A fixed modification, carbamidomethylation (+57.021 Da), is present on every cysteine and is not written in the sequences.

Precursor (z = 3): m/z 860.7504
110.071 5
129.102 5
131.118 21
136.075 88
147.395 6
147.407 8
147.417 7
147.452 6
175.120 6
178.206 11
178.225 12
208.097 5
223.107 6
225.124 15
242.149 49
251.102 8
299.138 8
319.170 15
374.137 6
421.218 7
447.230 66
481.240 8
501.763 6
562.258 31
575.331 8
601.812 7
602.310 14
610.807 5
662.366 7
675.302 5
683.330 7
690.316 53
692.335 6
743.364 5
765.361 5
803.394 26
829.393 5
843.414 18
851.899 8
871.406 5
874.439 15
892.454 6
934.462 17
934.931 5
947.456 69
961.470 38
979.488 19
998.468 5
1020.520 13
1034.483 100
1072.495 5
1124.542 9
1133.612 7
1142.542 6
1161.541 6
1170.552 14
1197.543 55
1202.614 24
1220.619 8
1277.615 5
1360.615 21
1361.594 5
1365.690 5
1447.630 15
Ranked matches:
* LQPVHSPSSSLSYYSSGLQDGAGSR - very strong, 99%
Formula: C110H170N32O40
Monoisotopic mass: 2579.2252 Da
Matched intensity: 75%
Bond coverage: 15 of 24
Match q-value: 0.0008
Precursor neutral mass: 2579.229 Da
Identified fragments:
110.071 5 immonium H
129.102 5 ?
131.118 21 ?
136.075 88 immonium Y
147.395 6 ?
147.407 8 ?
147.417 7 ?
147.452 6 ?
175.120 6 y1
178.206 11 ?
178.225 12 ?
208.097 5 ?
223.107 6 internal-SY-CO
225.124 15 b2-NH3
242.149 49 b2
251.102 8 internal-SY
299.138 8 ?
319.170 15 y3
374.137 6 ?
421.218 7 internal-PVHS
447.230 66 y5
481.240 8 ?
501.763 6 b10-H2O(2+)
562.258 31 y6
575.331 8 b5
601.812 7 b12-H2O(2+)
602.310 14 b12-NH3(2+)
610.807 5 b12(2+)
662.366 7 b6
675.302 5 ?
683.330 7 b13-H2O(2+)
690.316 53 y7
692.335 6 b13(2+)
743.364 5 ?
765.361 5 b14-NH3(2+)
803.394 26 y8
829.393 5 b8-NH3
843.414 18 y9-NH3
851.899 8 b16-H2O(2+)
871.406 5 ?
874.439 15 ?
892.454 6 ?
934.462 17 ?
934.931 5 ?
947.456 69 y10
961.470 38 ?
979.488 19 ?
998.468 5 ?
1020.520 13 b10
1034.483 100 y11
1072.495 5 ?
1124.542 9 ?
1133.612 7 b11
1142.542 6 ?
1161.541 6 y23-NH3(2+)
1170.552 14 ?
1197.543 55 y12
1202.614 24 b12-H2O
1220.619 8 b12
1277.615 5 ?
1360.615 21 y13
1361.594 5 ?
1365.690 5 b13-H2O
1447.630 15 y14

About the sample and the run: Sample details: run type: standard; material: synthetic tryptic peptide pool. Run on Orbitrap Fusion ETD, fragmented with HCD. Sample: chemically synthesised peptides.